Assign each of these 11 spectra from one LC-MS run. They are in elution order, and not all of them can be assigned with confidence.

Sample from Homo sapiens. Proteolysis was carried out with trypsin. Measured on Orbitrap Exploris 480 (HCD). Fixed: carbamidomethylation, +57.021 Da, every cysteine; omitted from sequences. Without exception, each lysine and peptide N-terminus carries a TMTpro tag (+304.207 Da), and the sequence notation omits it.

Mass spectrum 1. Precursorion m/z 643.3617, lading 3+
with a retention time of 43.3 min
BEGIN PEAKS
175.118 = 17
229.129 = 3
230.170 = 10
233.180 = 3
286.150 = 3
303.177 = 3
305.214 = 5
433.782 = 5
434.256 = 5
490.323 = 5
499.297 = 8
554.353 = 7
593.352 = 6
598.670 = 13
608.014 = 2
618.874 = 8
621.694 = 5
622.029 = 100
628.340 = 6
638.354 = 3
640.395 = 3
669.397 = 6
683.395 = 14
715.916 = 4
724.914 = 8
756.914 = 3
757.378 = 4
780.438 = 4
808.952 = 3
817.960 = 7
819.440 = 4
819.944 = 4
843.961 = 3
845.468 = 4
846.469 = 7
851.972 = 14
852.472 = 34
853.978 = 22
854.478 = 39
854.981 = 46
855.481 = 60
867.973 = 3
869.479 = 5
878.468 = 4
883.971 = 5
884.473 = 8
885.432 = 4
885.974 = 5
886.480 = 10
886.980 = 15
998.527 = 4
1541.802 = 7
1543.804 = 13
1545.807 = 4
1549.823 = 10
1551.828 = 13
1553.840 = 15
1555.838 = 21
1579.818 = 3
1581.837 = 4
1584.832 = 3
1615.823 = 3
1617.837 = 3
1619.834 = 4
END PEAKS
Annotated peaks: {"y1+ +R": 175.12, "y2+ +Q": 303.18, "b1+ +E": 434.26, "b2++ +K": 433.78, "b3++ +L": 490.32, "b4++ +Q": 554.35, "b5++ +E": 618.87, "b6++ +E": 683.40, "b7++ +M(+15.99)": 756.91, "y2-NH3+": 286.15, "y4-CH4SO+": 499.30, "y5-CH4SO+": 628.34, "y6-CH4SO+": 757.38, "y8-CH4SO+": 998.53, "prec-CH4SO+++": 622.03, "cleaved tag": 305.21}
Candidates, best first:
1. EKLQEEM(+15.99)LQR: 90%
Bonds covered: 9 of 9
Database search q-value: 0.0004

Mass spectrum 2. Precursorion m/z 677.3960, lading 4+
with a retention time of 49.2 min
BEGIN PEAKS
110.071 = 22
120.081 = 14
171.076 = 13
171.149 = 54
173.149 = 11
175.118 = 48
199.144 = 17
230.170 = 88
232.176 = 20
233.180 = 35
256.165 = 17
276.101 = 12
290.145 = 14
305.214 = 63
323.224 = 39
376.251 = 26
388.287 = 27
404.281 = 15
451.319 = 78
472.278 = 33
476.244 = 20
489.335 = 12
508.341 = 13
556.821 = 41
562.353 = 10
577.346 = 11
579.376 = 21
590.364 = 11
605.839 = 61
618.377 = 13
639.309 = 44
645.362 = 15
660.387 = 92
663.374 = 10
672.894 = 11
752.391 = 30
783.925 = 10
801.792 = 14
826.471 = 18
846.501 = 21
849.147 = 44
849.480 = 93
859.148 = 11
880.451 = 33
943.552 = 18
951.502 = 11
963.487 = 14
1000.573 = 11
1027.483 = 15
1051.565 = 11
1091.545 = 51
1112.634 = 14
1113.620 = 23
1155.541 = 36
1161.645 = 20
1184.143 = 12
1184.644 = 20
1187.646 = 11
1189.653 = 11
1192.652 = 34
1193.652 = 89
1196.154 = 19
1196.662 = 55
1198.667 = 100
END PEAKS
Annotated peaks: {"y1+ +K": 451.32, "y2+ +Q": 579.38, "b1+ +A": 376.25, "b2+ +L": 489.34, "b3+ +E": 618.38, "b5++ +KE": 590.36, "b8++ +EEE": 783.93, "y2-NH3+": 562.35, "prec-H2O++++": 672.89, "cleaved tag": 305.21}
Candidates, best first:
1. ALEKEEEEEKQK: 90%
Bonds covered: 7 of 11
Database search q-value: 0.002

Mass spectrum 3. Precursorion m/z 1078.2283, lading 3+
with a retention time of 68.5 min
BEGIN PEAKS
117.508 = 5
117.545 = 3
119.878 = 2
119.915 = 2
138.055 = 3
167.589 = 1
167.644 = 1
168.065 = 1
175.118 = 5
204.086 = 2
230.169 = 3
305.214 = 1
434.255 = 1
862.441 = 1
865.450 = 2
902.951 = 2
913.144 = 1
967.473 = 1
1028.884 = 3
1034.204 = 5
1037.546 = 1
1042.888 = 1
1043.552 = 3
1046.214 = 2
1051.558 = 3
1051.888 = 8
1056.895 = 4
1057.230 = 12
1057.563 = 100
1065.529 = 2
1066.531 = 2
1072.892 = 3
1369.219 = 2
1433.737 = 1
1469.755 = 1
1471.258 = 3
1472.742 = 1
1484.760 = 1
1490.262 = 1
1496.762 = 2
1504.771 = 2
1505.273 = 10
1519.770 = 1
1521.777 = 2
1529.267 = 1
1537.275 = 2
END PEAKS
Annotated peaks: {"y1+ +R": 175.12, "y7+": 865.45, "y9+ +AE": 1065.53, "b1+ +E": 434.26, "prec-CH4SO+++": 1056.90, "cleaved tag": 305.21, "prec-CH4SO+++ 13C": 1057.23, "y9+ 13C": 1066.53}
Candidates, best first:
1. EKLQEEM(+15.99)LQREEAENTLQSFR: 60%
2. another sequence or form: 40%

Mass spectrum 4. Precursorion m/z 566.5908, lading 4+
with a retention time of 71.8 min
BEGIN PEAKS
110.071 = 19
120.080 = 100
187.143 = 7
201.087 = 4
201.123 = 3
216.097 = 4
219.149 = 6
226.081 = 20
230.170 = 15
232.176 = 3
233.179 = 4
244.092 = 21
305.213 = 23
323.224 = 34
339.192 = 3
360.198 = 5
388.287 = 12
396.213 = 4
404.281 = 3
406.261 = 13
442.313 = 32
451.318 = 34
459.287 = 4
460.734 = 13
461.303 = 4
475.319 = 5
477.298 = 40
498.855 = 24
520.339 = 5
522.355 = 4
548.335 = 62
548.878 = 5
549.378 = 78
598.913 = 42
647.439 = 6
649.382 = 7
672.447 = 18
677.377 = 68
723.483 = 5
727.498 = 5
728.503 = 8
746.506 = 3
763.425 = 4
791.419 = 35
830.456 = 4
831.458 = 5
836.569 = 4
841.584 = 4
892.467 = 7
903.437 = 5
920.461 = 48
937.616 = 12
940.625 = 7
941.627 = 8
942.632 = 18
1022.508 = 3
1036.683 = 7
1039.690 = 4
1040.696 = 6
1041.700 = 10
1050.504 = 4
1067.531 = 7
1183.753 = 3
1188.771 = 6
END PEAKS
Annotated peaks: {"y1+ +K": 451.32, "y2++ +K": 442.31, "y3++ +L": 498.86, "y4++ +T": 549.38, "y5++ +V": 598.91, "y6++ +F": 672.45, "b1+ +T": 406.26, "b2+ +A": 477.30, "b3+ +A": 548.34, "b4+ +E": 677.38, "b5+ +N": 791.42, "b6+ +E": 920.46, "b7+ +F": 1067.53, "b2-H2O+": 459.29, "b6-NH3+": 903.44, "b7-NH3+": 1050.50, "a3+": 520.34, "a4+": 649.38, "a5+": 763.43, "a6+": 892.47, "internal-AE": 201.09, "internal-VT": 201.12, "internal-EN-CO": 216.10, "internal-EN-H2O": 226.08, "internal-EN": 244.09, "internal-TLK": 647.44, "internal-VTLK": 746.51, "immonium F": 120.08, "cleaved tag": 305.21}
Candidates, best first:
1. TAAENEFVTLKK: 99%
Bonds covered: 11 of 11
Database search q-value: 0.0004

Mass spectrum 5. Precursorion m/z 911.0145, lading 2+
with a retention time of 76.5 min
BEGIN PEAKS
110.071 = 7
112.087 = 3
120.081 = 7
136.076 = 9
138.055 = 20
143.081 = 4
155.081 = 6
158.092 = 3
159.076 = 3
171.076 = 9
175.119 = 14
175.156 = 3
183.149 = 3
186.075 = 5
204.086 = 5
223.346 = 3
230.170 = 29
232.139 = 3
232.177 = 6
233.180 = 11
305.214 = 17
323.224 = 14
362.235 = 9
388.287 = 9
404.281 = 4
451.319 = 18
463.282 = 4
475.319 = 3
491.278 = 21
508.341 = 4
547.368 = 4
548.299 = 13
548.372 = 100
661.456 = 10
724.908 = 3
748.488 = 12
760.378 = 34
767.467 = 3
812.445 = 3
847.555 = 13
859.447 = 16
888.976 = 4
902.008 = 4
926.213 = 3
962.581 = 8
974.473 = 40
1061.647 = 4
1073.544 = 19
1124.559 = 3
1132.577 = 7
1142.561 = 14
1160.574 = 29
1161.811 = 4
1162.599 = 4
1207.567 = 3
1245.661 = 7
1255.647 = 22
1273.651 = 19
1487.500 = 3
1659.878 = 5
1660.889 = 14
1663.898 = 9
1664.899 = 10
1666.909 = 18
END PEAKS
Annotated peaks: {"y1+ +K": 451.32, "y2+ +P": 548.37, "y3+ +L": 661.46, "y4+ +S": 748.49, "y5+ +V": 847.56, "y6+ +D": 962.58, "y7+ +V": 1061.65, "b1+ +G": 362.24, "b2+ +E": 491.28, "b3+ +G": 548.30, "b5+ +PD": 760.38, "b6+ +V": 859.45, "b7+ +D": 974.47, "b8+ +V": 1073.54, "b9+ +S": 1160.57, "b10+ +L": 1273.65, "b9-H2O+": 1142.56, "b10-H2O+": 1255.65, "a2+": 463.28, "a9+": 1132.58, "a10+": 1245.66, "prec-H2O++": 902.01, "internal-GP": 155.08, "cleaved tag": 305.21}
Candidates, best first:
1. GEGPDVDVSLPK: 99%
Bonds covered: 10 of 11
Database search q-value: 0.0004

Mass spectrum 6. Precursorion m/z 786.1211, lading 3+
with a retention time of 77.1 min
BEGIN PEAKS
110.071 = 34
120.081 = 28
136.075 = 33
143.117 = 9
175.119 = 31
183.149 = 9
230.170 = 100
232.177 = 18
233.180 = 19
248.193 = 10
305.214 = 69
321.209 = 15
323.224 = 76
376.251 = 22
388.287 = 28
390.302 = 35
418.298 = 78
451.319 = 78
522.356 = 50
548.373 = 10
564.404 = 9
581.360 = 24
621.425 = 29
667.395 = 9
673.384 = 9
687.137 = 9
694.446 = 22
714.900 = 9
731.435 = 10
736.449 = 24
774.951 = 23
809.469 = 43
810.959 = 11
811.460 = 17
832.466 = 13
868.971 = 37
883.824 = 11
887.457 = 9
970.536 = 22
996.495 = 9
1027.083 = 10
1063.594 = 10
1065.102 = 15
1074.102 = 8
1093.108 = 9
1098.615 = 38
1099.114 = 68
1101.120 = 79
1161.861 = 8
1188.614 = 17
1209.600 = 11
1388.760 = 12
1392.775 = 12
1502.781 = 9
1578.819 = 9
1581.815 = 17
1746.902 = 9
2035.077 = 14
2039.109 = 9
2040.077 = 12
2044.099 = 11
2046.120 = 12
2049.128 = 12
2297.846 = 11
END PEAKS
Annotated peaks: {"y1+ +K": 451.32, "y2+ +A": 522.36, "y3+ +V": 621.43, "y4+ +D": 736.45, "b1+ +L": 418.30, "b2+ +Y": 581.36, "b3+ +I": 694.45, "b4+ +D": 809.47, "b7+ +SYE": 1188.61, "b8++ +K": 810.96, "a1+": 390.30, "immonium Y": 136.08, "cleaved tag": 305.21, "b8++ 13C": 811.46}
Candidates, best first:
1. LYIDSYEKDVAK: 98%
Bonds covered: 9 of 11
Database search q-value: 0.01

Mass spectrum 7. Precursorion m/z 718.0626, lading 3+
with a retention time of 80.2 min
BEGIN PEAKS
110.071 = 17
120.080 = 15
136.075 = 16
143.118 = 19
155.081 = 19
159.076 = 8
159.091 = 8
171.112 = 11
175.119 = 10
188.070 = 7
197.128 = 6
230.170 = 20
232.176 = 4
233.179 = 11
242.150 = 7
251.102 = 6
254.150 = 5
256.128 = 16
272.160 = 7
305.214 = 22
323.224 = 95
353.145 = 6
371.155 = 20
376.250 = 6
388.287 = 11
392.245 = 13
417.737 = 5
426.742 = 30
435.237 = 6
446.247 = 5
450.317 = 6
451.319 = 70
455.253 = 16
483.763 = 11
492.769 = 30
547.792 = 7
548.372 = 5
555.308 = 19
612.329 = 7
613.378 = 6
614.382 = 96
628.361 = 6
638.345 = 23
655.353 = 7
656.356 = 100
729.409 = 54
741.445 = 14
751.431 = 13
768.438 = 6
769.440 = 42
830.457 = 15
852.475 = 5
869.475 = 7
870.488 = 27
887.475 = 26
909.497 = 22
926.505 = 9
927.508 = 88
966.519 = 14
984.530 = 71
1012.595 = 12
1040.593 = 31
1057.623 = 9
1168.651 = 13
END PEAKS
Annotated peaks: {"y1+ +K": 451.32, "y2+ +Y": 614.38, "y3+ +D": 729.41, "y4+ +T": 830.46, "y5+ +G": 887.48, "y6+ +P": 984.53, "y6++": 492.77, "b1+ +S": 392.25, "b2+ +Y": 555.31, "b3+ +T": 656.36, "b4+ +I": 769.44, "b5+ +T": 870.49, "b6+ +G": 927.51, "b7+ +L": 1040.59, "b8+ +Q": 1168.65, "y5-H2O+": 869.48, "y5-H2O++": 435.24, "y6-H2O+": 966.52, "y6-H2O++": 483.76, "y7-H2O++": 547.79, "b3-H2O+": 638.35, "b4-H2O+": 751.43, "b5-H2O+": 852.48, "b6-H2O+": 909.50, "a3+": 628.36, "a4+": 741.45, "a7+": 1012.60, "internal-GL-CO": 143.12, "internal-PG": 155.08, "internal-TG": 159.08, "internal-GL": 171.11, "internal-LQ": 242.15, "internal-ITG-H2O": 254.15, "internal-PGT": 256.13, "internal-ITG": 272.16, "internal-PGTD": 371.16, "immonium Y": 136.08, "cleaved tag": 305.21}
Candidates, best first:
1. SYTITGLQPGTDYK: 99%
Bonds covered: 13 of 13
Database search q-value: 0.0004

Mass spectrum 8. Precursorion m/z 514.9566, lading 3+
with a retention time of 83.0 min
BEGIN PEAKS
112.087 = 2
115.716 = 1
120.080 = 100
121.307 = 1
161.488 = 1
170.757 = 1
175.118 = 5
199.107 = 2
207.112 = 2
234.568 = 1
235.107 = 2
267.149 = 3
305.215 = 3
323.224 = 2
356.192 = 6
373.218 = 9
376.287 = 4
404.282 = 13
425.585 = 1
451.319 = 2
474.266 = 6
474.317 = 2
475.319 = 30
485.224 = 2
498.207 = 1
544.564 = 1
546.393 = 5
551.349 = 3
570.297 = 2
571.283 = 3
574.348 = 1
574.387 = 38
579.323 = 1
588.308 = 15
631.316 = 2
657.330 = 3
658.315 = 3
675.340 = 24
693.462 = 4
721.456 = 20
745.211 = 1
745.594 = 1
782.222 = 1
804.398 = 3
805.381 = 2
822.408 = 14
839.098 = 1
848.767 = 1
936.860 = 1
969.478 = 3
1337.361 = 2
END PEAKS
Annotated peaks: {"y1+ +R": 175.12, "y3+ +PT": 373.22, "y4+ +T": 474.27, "y5+ +N": 588.31, "y6+ +S": 675.34, "y7+ +F": 822.41, "y8+ +F": 969.48, "y10++ +AV": 570.30, "b1+ +V": 404.28, "b2+ +A": 475.32, "b3+ +V": 574.39, "b4+ +F": 721.46, "y3-NH3+": 356.19, "y5-NH3+": 571.28, "y6-H2O+": 657.33, "y6-NH3+": 658.32, "y7-H2O+": 804.40, "y7-NH3+": 805.38, "a1+": 376.29, "a3+": 546.39, "a4+": 693.46, "internal-TP": 199.11, "internal-FS-CO": 207.11, "internal-FS": 235.11, "immonium R-NH3": 112.09, "immonium F": 120.08, "cleaved tag": 305.22}
Candidates, best first:
1. VAVFFSNTPTR: 99%
Bonds covered: 9 of 10
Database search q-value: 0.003

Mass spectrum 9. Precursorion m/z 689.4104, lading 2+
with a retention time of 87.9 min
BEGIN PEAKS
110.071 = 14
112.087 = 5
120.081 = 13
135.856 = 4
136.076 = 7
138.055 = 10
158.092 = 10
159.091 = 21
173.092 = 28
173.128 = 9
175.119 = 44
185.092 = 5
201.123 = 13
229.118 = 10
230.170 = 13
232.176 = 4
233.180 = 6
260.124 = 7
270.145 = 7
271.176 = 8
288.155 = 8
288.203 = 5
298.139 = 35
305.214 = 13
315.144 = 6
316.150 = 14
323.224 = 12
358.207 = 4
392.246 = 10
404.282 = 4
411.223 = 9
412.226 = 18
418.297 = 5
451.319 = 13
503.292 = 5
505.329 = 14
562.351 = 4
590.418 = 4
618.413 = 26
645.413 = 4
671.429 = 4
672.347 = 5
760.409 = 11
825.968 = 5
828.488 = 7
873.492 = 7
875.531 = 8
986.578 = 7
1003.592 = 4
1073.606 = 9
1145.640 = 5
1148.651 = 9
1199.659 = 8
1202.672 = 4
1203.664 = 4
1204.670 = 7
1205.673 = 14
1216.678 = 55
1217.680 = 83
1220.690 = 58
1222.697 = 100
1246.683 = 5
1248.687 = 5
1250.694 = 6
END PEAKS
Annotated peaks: {"y1+ +R": 175.12, "y2+ +L": 288.20, "y4+ +QS": 503.29, "y6+ +AW": 760.41, "y7+ +L": 873.49, "y8+ +L": 986.58, "b1+ +S": 392.25, "b2+ +L": 505.33, "b3+ +L": 618.41, "b5+ +AW": 875.53, "b6+ +Q": 1003.59, "y1-NH3+": 158.09, "y2-NH3+": 271.18, "y3-NH3+": 358.21, "y5-NH3+": 672.35, "a3+": 590.42, "immonium R-NH3": 112.09, "immonium W": 159.09, "cleaved tag": 305.21}
Candidates, best first:
1. SLLAWQSLR: 99%
Bonds covered: 7 of 8
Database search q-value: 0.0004

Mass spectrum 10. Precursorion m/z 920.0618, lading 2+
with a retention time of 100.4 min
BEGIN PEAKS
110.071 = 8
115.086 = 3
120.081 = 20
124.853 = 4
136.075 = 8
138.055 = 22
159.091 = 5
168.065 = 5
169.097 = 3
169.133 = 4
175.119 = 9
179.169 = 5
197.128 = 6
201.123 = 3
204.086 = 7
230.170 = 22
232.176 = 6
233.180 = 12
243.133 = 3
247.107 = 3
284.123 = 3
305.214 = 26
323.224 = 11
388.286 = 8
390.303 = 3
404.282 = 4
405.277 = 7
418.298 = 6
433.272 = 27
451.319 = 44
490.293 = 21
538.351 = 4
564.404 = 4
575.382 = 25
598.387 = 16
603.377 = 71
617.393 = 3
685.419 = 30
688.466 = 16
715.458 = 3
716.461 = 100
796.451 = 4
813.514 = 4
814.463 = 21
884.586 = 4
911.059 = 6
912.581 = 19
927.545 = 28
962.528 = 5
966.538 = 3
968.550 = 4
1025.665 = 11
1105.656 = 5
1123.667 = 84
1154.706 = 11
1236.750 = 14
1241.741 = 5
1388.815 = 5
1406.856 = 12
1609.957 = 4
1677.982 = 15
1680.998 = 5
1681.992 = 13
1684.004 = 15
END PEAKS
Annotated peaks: {"y1+ +K": 451.32, "y2+ +F": 598.39, "y3+ +S": 685.42, "y4+ +E": 814.46, "y5+ +L": 927.55, "y7+ +PV": 1123.67, "y8+ +L": 1236.75, "y10+ +GL": 1406.86, "b1+ +Q": 433.27, "b2+ +G": 490.29, "b3+ +L": 603.38, "b4+ +L": 716.46, "b5+ +P": 813.51, "b6+ +V": 912.58, "b7+ +L": 1025.67, "b8+ +E": 1154.71, "b9+ +S": 1241.74, "b10+ +F": 1388.82, "y4-H2O+": 796.45, "y7-H2O+": 1105.66, "a1+": 405.28, "a3+": 575.38, "a4+": 688.47, "a6+": 884.59, "prec-H2O++": 911.06, "internal-PV-CO": 169.13, "internal-PV": 197.13, "internal-LE": 243.13, "immonium F": 120.08, "cleaved tag": 305.21}
Candidates, best first:
1. QGLLPVLESFK: 99%
Bonds covered: 10 of 10
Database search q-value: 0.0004

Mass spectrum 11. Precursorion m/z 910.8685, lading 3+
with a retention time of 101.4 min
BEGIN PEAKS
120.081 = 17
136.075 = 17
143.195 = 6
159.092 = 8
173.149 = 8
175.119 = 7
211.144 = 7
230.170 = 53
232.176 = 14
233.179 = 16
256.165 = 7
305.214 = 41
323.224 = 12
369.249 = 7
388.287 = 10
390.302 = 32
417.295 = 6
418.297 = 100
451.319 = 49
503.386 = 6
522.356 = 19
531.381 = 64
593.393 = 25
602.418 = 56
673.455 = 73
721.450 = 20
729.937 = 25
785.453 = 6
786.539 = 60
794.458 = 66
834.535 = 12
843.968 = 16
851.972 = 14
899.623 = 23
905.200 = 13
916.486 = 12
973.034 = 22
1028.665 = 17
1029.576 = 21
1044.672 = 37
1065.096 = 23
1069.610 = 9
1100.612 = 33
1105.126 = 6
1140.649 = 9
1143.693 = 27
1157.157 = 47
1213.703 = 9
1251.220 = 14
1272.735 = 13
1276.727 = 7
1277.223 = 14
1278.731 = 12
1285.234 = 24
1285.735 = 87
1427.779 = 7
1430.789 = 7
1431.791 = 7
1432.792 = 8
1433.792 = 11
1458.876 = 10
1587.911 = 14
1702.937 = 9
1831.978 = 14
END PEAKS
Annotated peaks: {"y1+ +K": 451.32, "y2+ +A": 522.36, "y3+ +A": 593.39, "y4+ +Q": 721.45, "y5+ +L": 834.54, "y7+ +PL": 1044.67, "y12+": 1458.88, "y12++": 729.94, "y13+ +E": 1587.91, "y13++": 794.46, "y14+ +D": 1702.94, "y14++": 851.97, "y15+ +E": 1831.98, "y15++": 916.49, "y16++ +L": 973.03, "y17++ +L": 1029.58, "y18++ +A": 1065.10, "y19++ +A": 1100.61, "y20++ +L": 1157.16, "b1+ +L": 418.30, "b2+ +L": 531.38, "b3+ +A": 602.42, "b4+ +A": 673.46, "b5+ +L": 786.54, "b6+ +L": 899.62, "b7+ +E": 1028.67, "b8+ +D": 1143.69, "b9+ +E": 1272.74, "b14++": 843.97, "b18++": 1069.61, "b19++ +A": 1105.13, "b20++ +A": 1140.65, "y13-H2O++": 785.45, "a1+": 390.30, "a2+": 503.39, "prec-NH3+++": 905.20, "internal-PL": 211.14, "internal-LAA": 256.17, "internal-LAAL": 369.25, "cleaved tag": 305.21}
Candidates, best first:
1. LLAALLEDEGGSGRPLLQAAK: 99%
Bonds covered: 15 of 20
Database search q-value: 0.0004